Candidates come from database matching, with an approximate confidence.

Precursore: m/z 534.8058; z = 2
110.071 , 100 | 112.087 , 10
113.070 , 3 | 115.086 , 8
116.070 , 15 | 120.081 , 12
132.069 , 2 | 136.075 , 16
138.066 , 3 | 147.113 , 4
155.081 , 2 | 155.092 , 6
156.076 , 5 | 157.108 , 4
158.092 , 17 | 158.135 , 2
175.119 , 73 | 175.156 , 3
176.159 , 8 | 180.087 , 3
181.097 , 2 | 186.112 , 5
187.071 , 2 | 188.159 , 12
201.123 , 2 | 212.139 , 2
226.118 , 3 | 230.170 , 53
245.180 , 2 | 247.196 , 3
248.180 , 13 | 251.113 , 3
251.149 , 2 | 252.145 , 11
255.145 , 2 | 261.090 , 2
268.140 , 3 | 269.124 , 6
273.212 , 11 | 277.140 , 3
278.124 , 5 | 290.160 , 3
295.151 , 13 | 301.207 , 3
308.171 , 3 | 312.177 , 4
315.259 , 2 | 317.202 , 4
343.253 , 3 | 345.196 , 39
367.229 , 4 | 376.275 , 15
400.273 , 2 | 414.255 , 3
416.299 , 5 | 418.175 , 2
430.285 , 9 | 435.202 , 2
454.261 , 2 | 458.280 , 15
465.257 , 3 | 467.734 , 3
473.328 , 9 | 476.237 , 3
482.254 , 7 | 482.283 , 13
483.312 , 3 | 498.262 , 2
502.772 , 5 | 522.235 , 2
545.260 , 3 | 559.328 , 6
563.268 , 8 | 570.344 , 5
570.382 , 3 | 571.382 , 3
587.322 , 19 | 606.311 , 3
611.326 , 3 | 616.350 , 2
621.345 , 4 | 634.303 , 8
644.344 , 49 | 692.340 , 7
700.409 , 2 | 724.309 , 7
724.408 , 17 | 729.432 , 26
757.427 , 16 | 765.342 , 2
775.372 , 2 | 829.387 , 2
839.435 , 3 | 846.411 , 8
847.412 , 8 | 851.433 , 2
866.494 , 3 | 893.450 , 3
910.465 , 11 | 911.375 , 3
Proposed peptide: [TMT6plex]-DLEGLHR
Probability correct: 99%
Theoretical neutral mass: 1067.5926 Da | Source protein: Stromal interaction molecule 1 (STIM1, Q13586)
Assigned peaks:
110.071 → immonium H
112.087 → immonium R-NH3
157.108 → y1-H2O
158.092 → y1-NH3
175.119 → y1
187.071 → EG internal
230.170 → tag ion
251.149 → LH internal
295.151 → y2-NH3
308.171 → GLH internal
312.177 → y2
317.202 → a1
345.196 → b1
430.285 → a2
458.280 → b2
465.257 → y4-NH3
482.283 → y4
559.328 → a3
587.322 → b3
611.326 → y5
616.350 → a4
644.344 → b4
724.408 → y6
729.432 → a5
757.427 → b5

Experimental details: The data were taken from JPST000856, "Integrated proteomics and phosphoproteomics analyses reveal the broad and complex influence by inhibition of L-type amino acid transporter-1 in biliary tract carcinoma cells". The material is from Homo sapiens. The sample: strain: KKU-100; material: biliary tract cancer cells; extract: whole proteome. Digestion enzyme: trypsin. The measurements were made on Q Exactive.